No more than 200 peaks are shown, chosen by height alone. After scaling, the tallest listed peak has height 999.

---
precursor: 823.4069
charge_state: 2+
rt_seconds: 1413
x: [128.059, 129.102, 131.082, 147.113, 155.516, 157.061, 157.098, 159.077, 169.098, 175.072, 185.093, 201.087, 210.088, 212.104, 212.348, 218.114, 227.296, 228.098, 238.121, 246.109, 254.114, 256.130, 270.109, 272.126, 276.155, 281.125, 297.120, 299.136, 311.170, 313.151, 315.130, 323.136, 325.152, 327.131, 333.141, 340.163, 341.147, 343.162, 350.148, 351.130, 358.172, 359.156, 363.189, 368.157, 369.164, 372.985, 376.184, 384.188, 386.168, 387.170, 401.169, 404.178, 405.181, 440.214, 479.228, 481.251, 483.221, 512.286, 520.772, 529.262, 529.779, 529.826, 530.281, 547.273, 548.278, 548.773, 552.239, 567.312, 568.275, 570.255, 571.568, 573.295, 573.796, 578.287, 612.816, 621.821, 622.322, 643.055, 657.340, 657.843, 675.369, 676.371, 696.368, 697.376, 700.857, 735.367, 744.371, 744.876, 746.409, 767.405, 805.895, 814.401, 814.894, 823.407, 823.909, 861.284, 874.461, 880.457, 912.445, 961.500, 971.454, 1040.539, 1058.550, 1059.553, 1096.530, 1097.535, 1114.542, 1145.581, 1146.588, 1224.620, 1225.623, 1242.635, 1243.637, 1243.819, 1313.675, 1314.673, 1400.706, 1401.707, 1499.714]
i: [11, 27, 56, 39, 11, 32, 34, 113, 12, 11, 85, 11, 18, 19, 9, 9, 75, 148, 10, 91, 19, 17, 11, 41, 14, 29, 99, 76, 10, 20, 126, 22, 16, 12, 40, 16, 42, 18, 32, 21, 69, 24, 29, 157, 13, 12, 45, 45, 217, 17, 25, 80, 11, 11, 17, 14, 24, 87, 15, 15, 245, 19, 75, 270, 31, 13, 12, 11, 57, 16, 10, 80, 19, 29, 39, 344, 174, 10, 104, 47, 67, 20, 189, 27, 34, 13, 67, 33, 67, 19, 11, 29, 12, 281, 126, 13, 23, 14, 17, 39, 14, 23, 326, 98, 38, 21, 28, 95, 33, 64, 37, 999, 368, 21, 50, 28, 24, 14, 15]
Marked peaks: 147.113 -> y1 +K, 276.155 -> y2 +E, 363.189 -> y3 +S, 547.273 -> y5 +PS, 675.369 -> y6 +K, 746.409 -> y7 +A, 874.461 -> y8 +Q, 961.500 -> y9 +S, 481.251 -> y9(2+), 1058.550 -> y10 +P, 529.779 -> y10(2+), 1145.581 -> y11 +S, 573.295 -> y11(2+), 1242.635 -> y12 +P, 621.821 -> y12(2+), 1313.675 -> y13 +A, 657.340 -> y13(2+), 1400.706 -> y14 +S, 700.857 -> y14(2+), 744.371 -> y15(2+) +S, 159.077 -> b2 +SA, 246.109 -> b3 +S, 333.141 -> b4 +S, 404.178 -> b5 +A, 971.454 -> b11, 1499.714 -> b16, 129.102 -> y1-H2O, 529.262 -> y5-H2O, 1040.539 -> y10-H2O, 520.772 -> y10-H2O(2+), 1224.620 -> y12-H2O, 612.816 -> y12-H2O(2+), 735.367 -> y15-H2O(2+), 228.098 -> b3-H2O, 315.130 -> b4-H2O, 386.168 -> b5-H2O, 483.221 -> b6-H2O, 570.255 -> b7-H2O, 131.082 -> a2, 218.114 -> a3, 376.184 -> a5, 814.401 -> prec-H2O(2+), 823.407 -> prec(2+), 157.061 -> int SS-H2O, 157.098 -> int PS-CO, 169.098 -> int AP, 175.072 -> int SS, 185.093 -> int PS, 238.121 -> int SAP-H2O, 254.114 -> int SPS-H2O, 256.130 -> int SAP, 272.126 -> int SPS, 313.151 -> int PSQ, 343.162 -> int SSAP, 384.188 -> int PSQA, 401.169 -> int PSSE, 512.286 -> int PSQAK, 568.275 -> int PSPSQA, 387.170 -> b5-H2O 13C, 405.181 -> b5 13C, 530.281 -> y10(2+) 13C, 548.278 -> y5 13C, 573.796 -> y11(2+) 13C, 622.322 -> y12(2+) 13C, 657.843 -> y13(2+) 13C, 676.371 -> y6 13C, 744.876 -> y15(2+) 13C, 823.909 -> prec(2+) 13C, 1059.553 -> y10 13C, 1146.588 -> y11 13C, 1225.623 -> y12-H2O 13C, 1243.637 -> y12 13C, 1314.673 -> y13 13C, 1401.707 -> y14 13C
Peptide: SASSAPSPSQAKPSSEK (99%)
Modifications: none
Molecular formula: C67H112N20O28
Monoisotopic mass: 1644.7955 Da
Intensity explained: 82%
Bond coverage: 14 of 16

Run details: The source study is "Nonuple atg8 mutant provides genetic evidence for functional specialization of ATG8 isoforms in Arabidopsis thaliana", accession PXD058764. The sample derives from Arabidopsis thaliana. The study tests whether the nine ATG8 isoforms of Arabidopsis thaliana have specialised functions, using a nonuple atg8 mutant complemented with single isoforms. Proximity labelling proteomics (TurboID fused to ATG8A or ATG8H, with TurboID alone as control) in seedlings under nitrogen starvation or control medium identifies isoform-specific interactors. The sample: strain: Col-0; material: seedlings, 7-day-old; extract: streptavidin pull-down of biotinylated proteins, on-bead trypsin digest. Digestion enzyme: trypsin. Fragmentation by HCD; spectra measured on Orbitrap Exploris 480.